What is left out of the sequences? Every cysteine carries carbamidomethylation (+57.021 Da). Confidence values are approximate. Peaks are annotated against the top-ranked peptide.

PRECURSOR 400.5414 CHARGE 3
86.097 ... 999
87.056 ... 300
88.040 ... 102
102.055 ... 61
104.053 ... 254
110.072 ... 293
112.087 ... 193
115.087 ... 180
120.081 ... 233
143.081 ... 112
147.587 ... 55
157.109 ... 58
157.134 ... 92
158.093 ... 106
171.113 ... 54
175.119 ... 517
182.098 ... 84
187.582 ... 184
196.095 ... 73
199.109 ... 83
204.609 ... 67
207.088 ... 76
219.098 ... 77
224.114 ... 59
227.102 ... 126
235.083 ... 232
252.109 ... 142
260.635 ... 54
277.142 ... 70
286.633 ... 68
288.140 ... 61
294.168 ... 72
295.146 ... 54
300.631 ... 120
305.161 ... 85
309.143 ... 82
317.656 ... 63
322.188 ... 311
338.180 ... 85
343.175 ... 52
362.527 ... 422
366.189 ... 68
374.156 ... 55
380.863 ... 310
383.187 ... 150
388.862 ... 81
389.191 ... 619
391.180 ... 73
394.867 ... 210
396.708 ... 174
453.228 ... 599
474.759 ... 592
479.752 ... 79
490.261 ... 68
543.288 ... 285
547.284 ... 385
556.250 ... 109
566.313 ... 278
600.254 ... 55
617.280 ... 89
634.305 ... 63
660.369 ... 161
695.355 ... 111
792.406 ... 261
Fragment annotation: 175.119 y1, 322.188 y2, 453.228 y3, 566.313 y4, 695.355 y5, 792.406 y6, 396.708 y6^2, 474.759 y7^2, 543.288 y8^2, 362.527 y8^3, 252.109 b2, 204.609 b3^2, 634.305 b5, 317.656 b5^2, 157.109 y1-H2O, 158.093 y1-NH3, 305.161 y2-NH3, 235.083 b2-NH3, 391.180 b3-NH3, 196.095 b3-NH3^2, 617.280 b5-NH3, 309.143 b5-NH3^2, 87.056 a1, 224.114 a2, 394.867 prec-NH3^3, 199.109 int PE-CO, 227.102 int PE, 294.168 int HR, 86.097 imm. L/I, 102.055 imm. E, 104.053 imm. M, 110.072 imm. H, 112.087 imm. R-NH3, 120.081 imm. F
Best hit: NHRPEIMFR
Assignment confidence: 99%
Alternative assignments: none
PTMs: none; Formula: C52H82N18O13S; Mass error: -0.5 ppm; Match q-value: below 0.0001; Source protein: Aspartate--tRNA(Asp/Asn) ligase (aspS, A1B431); Residues: 494-502; Order not shown by the fragments: none

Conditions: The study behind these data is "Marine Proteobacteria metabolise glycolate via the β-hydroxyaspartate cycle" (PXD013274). The sample under study is from Paracoccus denitrificans PD1222. Experimental condition: strain: PD1222; material: cells; time: mid-exponential phase; extract: SDS lysate, tryptic peptides (SP3). Proteolytic enzyme: trypsin. Spectra were acquired on Q Exactive.